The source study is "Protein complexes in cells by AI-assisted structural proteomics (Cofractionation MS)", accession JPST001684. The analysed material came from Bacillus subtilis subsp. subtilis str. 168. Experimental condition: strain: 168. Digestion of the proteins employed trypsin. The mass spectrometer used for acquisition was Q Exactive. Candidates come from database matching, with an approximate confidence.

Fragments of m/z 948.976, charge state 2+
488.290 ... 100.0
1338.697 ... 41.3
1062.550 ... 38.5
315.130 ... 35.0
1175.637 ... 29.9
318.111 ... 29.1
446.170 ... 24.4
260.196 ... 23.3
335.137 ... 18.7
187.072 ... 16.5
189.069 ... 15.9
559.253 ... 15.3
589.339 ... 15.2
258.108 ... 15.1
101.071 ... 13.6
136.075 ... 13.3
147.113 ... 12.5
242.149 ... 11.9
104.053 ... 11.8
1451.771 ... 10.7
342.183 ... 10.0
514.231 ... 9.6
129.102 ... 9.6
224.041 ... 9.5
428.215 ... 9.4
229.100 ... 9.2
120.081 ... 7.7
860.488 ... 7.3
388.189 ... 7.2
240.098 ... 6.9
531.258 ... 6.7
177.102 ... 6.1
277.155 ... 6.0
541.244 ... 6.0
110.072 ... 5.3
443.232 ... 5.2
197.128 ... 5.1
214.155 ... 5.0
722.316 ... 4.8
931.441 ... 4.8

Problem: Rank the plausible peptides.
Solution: MGEQLYLDSGTLTPMLK 99%

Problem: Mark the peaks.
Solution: 101.071 immonium Q | 104.053 immonium M | 129.102 y1-H2O | 136.075 immonium Y | 147.113 y1 | 187.072 int GE | 189.069 b2 | 214.155 int QL-CO | 229.100 int PM | 240.098 int EQ-H2O | 242.149 int QL | 258.108 int EQ | 260.196 y2 | 277.155 int LY | 315.130 int GEQ | 318.111 b3 | 342.183 int PML | 428.215 int GEQL | 443.232 int LTPM | 446.170 b4 | 488.290 y4 | 531.258 a5 | 541.244 b5-H2O | 559.253 b5 | 589.339 y5 | 722.316 b6 | 860.488 y8 | 1062.550 y10 | 1175.637 y11 | 1338.697 y12 | 1451.771 y13

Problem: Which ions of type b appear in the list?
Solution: b2, b3, b4, b5 and b6.

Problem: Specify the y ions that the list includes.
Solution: y1, y2, y4, y5, y8, y10, y11, y12 and y13.

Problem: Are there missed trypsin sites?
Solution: No missed sites.